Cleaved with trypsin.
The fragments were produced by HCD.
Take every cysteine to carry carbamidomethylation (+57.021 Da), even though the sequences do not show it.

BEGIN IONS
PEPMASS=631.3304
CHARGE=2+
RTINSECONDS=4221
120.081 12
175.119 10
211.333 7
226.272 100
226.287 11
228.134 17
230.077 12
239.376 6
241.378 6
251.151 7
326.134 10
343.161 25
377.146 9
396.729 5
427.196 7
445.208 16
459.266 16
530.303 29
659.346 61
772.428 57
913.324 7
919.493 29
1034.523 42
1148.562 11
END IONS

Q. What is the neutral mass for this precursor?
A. The m/z less the proton mass (1.00728), all multiplied by 2, is 1260.646 Da.

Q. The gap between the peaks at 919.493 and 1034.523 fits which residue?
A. Delta = 115.030; match: aspartate (D) (residue mass 115.027).

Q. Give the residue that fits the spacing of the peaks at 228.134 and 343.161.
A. gap=115.027; residue=aspartate (D); residue mass=115.027

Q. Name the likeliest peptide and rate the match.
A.
- LNDFLEAGQVR: 0.99

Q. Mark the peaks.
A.
y1+ 175.119
y4+ 459.266
y5+ 530.303
y6+ 659.346
y7+ 772.428
y8+ 919.493
y9+ 1034.523
y10+ 1148.562
b2+ 228.134
b3+ 343.161
b3-NH3+ 326.134
internal ND 230.077
internal NDF 377.146
Imm-F 120.081

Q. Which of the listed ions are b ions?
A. b2 and b3.

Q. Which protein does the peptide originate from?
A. RNA helicase (CHLRE_01g021600v5, A0A2K3E652, Chlamydomonas reinhardtii), residues 258 to 268.

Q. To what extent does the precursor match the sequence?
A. Against the calculated m/z of 631.3304, the error is 0.0 ppm.

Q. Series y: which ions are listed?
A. y1, y4, y5, y6, y7, y8, y9 and y10.